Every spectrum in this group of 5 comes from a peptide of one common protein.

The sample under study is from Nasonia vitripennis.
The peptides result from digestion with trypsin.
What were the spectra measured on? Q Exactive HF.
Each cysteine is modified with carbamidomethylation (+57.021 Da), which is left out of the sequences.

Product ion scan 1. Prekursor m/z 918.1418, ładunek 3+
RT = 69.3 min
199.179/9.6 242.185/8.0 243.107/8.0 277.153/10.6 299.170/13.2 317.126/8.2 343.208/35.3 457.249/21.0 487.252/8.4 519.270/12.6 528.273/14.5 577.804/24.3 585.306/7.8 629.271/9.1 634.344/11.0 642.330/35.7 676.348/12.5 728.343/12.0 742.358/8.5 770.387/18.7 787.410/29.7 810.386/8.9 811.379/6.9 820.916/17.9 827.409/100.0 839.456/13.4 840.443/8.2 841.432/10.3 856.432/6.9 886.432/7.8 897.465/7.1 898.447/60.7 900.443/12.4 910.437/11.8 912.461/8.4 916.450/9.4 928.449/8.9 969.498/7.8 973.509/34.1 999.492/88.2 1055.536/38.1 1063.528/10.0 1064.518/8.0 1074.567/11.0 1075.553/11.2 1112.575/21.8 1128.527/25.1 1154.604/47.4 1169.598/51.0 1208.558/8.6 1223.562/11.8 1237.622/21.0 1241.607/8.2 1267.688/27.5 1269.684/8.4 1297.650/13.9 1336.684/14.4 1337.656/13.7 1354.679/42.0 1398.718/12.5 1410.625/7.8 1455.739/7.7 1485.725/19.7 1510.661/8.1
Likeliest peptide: ANLKPTDVSEVIMGQGLTAGQGQNPAR
Probability: 99%
Lower-ranked matches: n/a
Fragment ions: int(LK) (242.185) | int(QN) (243.107) | b3 (299.170) | int(MGQ) (317.126) | y3 (343.208) | y4 (457.249) | b10-H2O 2+ (519.270) | b10 2+ (528.273) | b11 2+ (577.804) | y5 (585.306) | int(PTDVSE) (629.271) | b12 2+ (634.344) | y6 (642.330) | y7 (770.387) | y8-NH3 (810.386) | b16 2+ (820.916) | y8 (827.409) | b8 (839.456) | y17-H2O 2+ (840.443) | y9 (898.447) | precursor-NH3 3+ (912.461) | y10 (999.492) | b10 (1055.536) | y21 2+ (1064.518) | b22-H2O 2+ (1075.553) | y11 (1112.575) | b11 (1154.604) | y12 (1169.598) | b12 (1267.688) | y13 (1297.650) | y14-NH3 (1337.656) | y14 (1354.679) | b13 (1398.718) | b14 (1455.739) | y15 (1485.725)

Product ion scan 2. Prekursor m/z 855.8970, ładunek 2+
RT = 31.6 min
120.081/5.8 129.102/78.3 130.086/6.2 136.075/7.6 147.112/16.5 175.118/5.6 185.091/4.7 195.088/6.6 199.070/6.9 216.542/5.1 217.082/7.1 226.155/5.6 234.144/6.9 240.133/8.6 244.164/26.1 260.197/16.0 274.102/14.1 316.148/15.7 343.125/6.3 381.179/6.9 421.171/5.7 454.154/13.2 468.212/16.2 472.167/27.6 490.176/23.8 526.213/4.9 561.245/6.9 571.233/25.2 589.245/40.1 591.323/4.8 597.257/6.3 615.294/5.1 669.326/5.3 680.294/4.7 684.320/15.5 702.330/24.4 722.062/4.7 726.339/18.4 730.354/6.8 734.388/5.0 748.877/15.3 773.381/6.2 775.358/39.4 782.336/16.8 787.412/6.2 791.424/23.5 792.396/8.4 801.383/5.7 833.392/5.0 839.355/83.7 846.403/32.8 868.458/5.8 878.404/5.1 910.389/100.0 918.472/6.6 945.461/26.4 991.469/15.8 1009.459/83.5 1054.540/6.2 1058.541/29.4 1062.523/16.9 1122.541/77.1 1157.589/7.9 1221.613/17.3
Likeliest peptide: SGESEVIVAGGQESM[Oxidation]SK
Probability: 99%
Lower-ranked matches: n/a
Fragment ions: y1-H2O (129.102) | y1-NH3 (130.086) | y1 (147.112) | int(ES-H2O) (199.070) | int(ES) (217.082) | y2 (234.144) | b3 (274.102) | int(SEV) (316.148) | b4-H2O (343.125) | y3 (381.179) | y4 (468.212) | b5-H2O (472.167) | b5 (490.176) | b6-H2O (571.233) | b6 (589.245) | y5 (597.257) | b7-H2O (684.320) | b7 (702.330) | y15-NH3 2+ (775.358) | y7 (782.336) | y8 (839.355) | y9 (910.389) | y10-CH4SO (945.461) | y10 (1009.459) | y11-CH4SO (1058.541) | y11 (1122.541) | y12 (1221.613)

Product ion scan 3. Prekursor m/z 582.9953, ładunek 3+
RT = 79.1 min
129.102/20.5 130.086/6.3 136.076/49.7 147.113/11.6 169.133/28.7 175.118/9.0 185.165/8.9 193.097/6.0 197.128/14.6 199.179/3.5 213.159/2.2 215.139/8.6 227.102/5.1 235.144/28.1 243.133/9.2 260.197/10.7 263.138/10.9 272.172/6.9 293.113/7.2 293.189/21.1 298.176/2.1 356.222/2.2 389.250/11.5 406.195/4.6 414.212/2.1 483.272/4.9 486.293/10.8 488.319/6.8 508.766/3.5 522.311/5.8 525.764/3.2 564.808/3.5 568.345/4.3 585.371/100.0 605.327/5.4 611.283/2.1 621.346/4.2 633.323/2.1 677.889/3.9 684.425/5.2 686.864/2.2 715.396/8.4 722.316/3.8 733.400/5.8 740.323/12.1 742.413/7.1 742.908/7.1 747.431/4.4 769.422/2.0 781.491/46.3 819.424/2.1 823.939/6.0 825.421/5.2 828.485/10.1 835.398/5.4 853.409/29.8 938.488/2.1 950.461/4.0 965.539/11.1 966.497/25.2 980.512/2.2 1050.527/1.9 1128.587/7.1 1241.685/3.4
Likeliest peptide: GYFDKEIIPVPVTIR
Probability: 99%
Lower-ranked matches: n/a
Fragment ions: imm Y (136.076) | int(PV-CO) (169.133) | y1 (175.118) | a2 (193.097) | int(PV) (197.128) | int(TI) (215.139) | int(EI) (243.133) | y5 2+ (293.189) | int(PVT) (298.176) | y3 (389.250) | y4 (488.319) | y5-NH3 (568.345) | y5 (585.371) | b5 (611.283) | b6-H2O (722.316) | b6 (740.323) | y7 (781.491) | b7-H2O (835.398) | b7 (853.409) | b8 (966.497)
Probably mixed in: VYEILYHLTQPEIK [z=3] - y1 (147.113) | y2 (260.197) | b2 (263.138) | y4 (486.293) | y6 (715.396) | y7 (828.485) | y8 (965.539) | y10 (1241.685)

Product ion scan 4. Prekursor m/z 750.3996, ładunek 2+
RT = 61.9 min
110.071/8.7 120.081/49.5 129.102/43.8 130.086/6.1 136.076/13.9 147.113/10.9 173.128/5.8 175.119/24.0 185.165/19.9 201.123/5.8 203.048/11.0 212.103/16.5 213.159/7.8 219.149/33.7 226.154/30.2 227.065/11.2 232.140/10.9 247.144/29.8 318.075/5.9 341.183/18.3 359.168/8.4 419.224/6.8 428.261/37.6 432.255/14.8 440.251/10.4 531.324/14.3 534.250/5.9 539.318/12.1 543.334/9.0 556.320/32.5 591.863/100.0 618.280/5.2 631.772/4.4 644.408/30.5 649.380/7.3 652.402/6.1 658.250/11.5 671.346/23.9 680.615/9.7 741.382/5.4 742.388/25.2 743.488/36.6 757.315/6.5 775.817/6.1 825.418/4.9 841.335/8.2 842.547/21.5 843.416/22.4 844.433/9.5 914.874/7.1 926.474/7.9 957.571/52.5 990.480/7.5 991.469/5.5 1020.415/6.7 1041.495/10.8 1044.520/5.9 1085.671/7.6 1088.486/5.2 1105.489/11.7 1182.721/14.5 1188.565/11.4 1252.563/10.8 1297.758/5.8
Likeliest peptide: [Acetyl]-CDPKDVVIVSAVR
Probability: 99%
Lower-ranked matches: n/a
Fragment ions: y1 (175.119) | b1 (203.048) | b2 (318.075) | int(DPK) (341.183) | y4 (432.255) | int(PKDV) (440.251) | y5 (531.324) | int(PKDVV) (539.318) | y10 2+ (543.334) | y11 2+ (591.863) | y6 (644.408) | y12 2+ (649.380) | int(PKDVVI) (652.402) | b5 (658.250) | b6 (757.315) | y8 (842.547) | y9 (957.571) | y10 (1085.671) | y11 (1182.721) | y12 (1297.758)
Probably mixed in: VFFDM[Oxidation]TADGAPVGR [z=2] - y2 (232.140) | b2 (247.144) | y4 (428.261) | y6 (556.320) | y7 (671.346) | y8 (742.388) | y11 (1105.489) | y12 (1252.563)

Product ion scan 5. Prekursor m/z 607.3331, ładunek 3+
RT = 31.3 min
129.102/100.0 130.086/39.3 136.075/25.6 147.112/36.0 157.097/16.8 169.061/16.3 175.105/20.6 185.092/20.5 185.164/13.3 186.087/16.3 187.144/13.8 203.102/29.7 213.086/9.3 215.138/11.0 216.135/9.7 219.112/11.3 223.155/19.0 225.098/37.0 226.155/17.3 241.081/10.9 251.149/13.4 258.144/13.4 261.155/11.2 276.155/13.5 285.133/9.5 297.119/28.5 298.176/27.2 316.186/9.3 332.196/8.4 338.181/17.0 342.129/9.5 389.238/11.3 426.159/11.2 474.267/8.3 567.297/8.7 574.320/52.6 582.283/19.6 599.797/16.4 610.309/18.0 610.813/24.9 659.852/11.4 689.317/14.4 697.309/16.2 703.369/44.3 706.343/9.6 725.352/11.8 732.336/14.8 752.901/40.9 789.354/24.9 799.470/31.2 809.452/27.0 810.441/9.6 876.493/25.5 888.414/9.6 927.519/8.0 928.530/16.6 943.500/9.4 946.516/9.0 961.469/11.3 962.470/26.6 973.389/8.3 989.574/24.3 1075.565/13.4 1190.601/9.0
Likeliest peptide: TTIVSKDEFPKPGTTAK
Probability: 99%
Lower-ranked matches: n/a
Fragment ions: y1-H2O (129.102) | y1-NH3 (130.086) | y1 (147.112) | a2 (175.105) | b2-H2O (185.092) | b2 (203.102) | b3-H2O (298.176) | b3 (316.186) | y6 (574.320) | y12 2+ (659.852) | y13 2+ (703.369) | y14 2+ (752.901) | y8 (799.470) | y9-H2O (928.530) | y11 (1190.601)

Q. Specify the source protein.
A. Uncharacterized protein (100123392, A0A7M7G7D5).

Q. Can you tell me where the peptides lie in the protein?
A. CDPKDVVIVSAVR (2-14), ANLKPTDVSEVIMGQGLTAGQGQNPAR (44-70), SGESEVIVAGGQESMSK (107-123), GYFDKEIIPVPVTIR (195-209), TTIVSKDEFPKPGTTAK (212-228).

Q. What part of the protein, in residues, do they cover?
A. 89 of 394 amino acid residues (23%).